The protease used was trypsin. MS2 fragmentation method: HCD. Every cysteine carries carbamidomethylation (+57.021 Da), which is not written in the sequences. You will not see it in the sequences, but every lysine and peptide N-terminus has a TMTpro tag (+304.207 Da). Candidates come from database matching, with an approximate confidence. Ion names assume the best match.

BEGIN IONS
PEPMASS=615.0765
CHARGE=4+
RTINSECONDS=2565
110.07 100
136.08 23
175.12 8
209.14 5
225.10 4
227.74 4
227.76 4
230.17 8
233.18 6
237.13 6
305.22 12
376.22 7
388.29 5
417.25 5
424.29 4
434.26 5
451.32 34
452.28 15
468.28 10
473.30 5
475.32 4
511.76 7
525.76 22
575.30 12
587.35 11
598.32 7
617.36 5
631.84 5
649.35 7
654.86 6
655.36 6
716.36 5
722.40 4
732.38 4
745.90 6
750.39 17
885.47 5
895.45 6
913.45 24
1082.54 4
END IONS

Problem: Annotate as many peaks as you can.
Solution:
  451.32 y1
  376.22 y3^2+
  1082.54 y6
  598.32 y7^2+
  654.86 y8^2+
  434.26 b1
  649.35 b4
  750.39 b5
  913.45 b6
  525.76 b7^2+
  575.30 b8^2+
  631.84 b9^2+
  745.90 b11^2+
  732.38 b5-H2O
  895.45 b6-H2O
  722.40 a5
  885.47 a6
  209.14 internal-HV-CO
  225.10 internal-SH
  237.13 internal-HV
  110.07 H immonium
  136.08 Y immonium
  305.22 whole tag
  655.36 y8^2+ isotope

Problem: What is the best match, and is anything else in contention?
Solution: ETGGTYHVILDESHYK
Probability correct: 0.99

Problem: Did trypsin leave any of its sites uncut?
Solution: No missed sites.